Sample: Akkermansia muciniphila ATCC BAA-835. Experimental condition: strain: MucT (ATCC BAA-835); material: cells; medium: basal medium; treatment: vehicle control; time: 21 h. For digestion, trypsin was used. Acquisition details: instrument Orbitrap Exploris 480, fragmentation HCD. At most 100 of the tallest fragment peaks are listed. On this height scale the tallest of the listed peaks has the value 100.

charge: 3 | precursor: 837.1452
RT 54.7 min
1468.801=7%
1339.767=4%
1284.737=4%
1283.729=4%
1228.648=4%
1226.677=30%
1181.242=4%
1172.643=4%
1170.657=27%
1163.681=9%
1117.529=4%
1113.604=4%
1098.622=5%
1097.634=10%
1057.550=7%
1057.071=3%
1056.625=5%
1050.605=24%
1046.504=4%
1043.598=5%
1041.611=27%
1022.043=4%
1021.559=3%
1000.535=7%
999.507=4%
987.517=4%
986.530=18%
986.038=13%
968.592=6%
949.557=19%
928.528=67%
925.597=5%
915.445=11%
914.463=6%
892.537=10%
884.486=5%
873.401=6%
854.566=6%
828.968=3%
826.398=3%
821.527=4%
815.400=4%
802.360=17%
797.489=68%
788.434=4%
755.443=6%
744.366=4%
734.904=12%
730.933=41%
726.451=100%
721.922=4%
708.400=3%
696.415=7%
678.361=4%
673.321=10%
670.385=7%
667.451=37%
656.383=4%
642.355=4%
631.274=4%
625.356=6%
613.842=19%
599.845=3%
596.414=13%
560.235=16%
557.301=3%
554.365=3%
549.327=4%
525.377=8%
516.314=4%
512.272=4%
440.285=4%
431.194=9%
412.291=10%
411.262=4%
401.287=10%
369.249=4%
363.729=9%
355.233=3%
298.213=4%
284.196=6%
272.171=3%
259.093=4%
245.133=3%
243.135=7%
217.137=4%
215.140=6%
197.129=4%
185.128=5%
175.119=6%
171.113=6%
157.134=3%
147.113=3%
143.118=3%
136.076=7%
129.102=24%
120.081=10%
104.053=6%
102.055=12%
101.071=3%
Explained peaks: [(726.451, "y6"), (797.489, "y7"), (928.528, "y8"), (667.451, "b7"), (1226.677, "b12"), (1041.611, "y9"), (1170.657, "y10"), (613.842, "b12²⁺"), (560.235, "int(PGFEE)"), (596.414, "b6"), (734.904, "b14²⁺"), (102.055, "imm E"), (412.291, "b4"), (401.287, "y3"), (120.081, "imm F"), (673.321, "int(PGFEEI)"), (1097.634, "b11"), (431.194, "int(PGFE)"), (363.729, "y6²⁺"), (525.377, "b5"), (243.135, "int(EI)"), (1468.801, "b14"), (670.385, "b13²⁺"), (171.113, "int(VA)"), (284.196, "int(VAI)"), (215.140, "int(EI-CO)"), (175.119, "y1"), (968.592, "b10"), (104.053, "imm M"), (185.128, "int(AI)"), (549.327, "b11²⁺"), (217.137, "int(LM-CO)"), (369.249, "int(AILA)"), (516.314, "y4"), (821.527, "b9"), (1339.767, "b13"), (1284.737, "y11 iso1"), (1283.729, "y11"), (259.093, "int(EE)"), (298.213, "int(AIL)"), (411.262, "b9²⁺"), (245.133, "int(LM)"), (157.134, "int(AI-CO)"), (143.118, "int(VA-CO)")]
Sequence: KVAILAAPGFEEIELMAPLDILR
Probability: 0.99
Could also be: none
Modifications: none
Calculated monoisotopic mass: 2508.4026 Da
Cleavages seen: 16 of 22
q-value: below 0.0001
Protein: DJ-1 family protein (Amuc_0946, B2UQP3)
Protein positions: 3-25
Precursor neutral mass: 2508.414 Da
Order not fixed by the main ion series: K1-I4, P8-G9, P18-L19